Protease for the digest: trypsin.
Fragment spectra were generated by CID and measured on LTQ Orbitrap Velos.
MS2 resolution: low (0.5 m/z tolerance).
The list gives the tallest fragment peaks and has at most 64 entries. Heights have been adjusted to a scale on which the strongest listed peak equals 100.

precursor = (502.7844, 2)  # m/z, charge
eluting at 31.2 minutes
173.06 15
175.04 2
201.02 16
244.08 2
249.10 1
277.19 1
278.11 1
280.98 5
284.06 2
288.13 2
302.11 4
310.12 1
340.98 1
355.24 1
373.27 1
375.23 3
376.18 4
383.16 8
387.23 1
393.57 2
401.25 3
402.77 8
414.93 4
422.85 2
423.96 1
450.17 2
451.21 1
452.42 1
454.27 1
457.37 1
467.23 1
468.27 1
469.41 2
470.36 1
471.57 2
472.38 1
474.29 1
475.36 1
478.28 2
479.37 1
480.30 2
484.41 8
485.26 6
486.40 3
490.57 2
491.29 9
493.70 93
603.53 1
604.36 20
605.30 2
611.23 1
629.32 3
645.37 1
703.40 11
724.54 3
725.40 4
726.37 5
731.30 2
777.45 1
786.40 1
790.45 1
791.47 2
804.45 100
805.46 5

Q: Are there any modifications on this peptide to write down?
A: No, none to report.

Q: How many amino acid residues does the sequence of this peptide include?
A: Its length is 10 residues.

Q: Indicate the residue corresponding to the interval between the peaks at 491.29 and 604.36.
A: Peak-to-peak difference 113.07; matches leucine or isoleucine (L/I), residue mass 113.08.

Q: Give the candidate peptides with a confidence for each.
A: {"TVTVLDGTAK": 0.99}

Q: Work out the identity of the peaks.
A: y8 804.45; precursor-H2O(2+) 493.70; y6 604.36; b2 201.02; a2 173.06; y7 703.40; y5 491.29; b4-H2O 383.16; y8(2+) 402.77; y8 iso1 805.46; y4 376.18; b4 401.25; b6 629.32; b3-H2O 284.06; y6 iso1 605.30

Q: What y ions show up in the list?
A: y4, y5, y6, y7 and y8.